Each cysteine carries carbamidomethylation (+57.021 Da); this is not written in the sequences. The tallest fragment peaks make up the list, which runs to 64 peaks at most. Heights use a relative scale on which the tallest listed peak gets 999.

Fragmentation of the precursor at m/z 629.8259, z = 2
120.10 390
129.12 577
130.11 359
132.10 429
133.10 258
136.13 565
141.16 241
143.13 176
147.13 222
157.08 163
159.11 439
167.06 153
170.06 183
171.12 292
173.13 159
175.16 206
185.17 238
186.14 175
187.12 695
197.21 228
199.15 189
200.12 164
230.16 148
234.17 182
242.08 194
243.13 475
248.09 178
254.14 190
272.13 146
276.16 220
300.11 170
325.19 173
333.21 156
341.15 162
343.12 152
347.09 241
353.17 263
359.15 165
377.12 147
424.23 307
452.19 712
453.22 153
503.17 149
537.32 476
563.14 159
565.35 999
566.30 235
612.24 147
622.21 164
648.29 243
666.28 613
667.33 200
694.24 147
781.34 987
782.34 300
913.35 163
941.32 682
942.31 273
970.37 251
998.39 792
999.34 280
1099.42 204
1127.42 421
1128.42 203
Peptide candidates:
- RPVVITN[+0.9840]CGEL (prob. 99%)
Mods: deamidation on N7; Theoretical neutral mass: 1257.6387 Da; Neutral mass: 1257.637 Da
Interpreted peaks:
| m/z | ion |
|---|---|
| 129.12 | a1 |
| 132.10 | y1 |
| 254.14 | b2 |
| 325.19 | a3 |
| 353.17 | b3 |
| 424.23 | a4 |
| 452.19 | b4 |
| 453.22 | b4 13C |
| 565.35 | b5 |
| 566.30 | b5 13C |
| 648.29 | b6-H2O |
| 666.28 | b6 |
| 667.33 | b6 13C |
| 694.24 | y6 |
| 781.34 | b7 |
| 782.34 | b7 13C |
| 913.35 | a8 |
| 941.32 | b8 |
| 942.31 | b8 13C |
| 970.37 | a9 |
| 998.39 | b9 |
| 999.34 | b9 13C |
| 1099.42 | a10 |
| 1127.42 | b10 |
| 1128.42 | b10 13C |

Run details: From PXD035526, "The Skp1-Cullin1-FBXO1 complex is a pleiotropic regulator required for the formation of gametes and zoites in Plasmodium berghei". The sample was sourced from Plasmodium berghei anka. Formaldehyde-fixed parasites lysed in RIPA, anti-HA magnetic bead immunoprecipitation, on-bead urea reduction/alkylation and trypsin digestion, C18 desalting; nanoLC-ESI-MS/MS DDA on Q Exactive Plus or Orbitrap Fusion Lumos, 90 min C18 gradient. The fragment scans are low resolution (about ±0.5 m/z).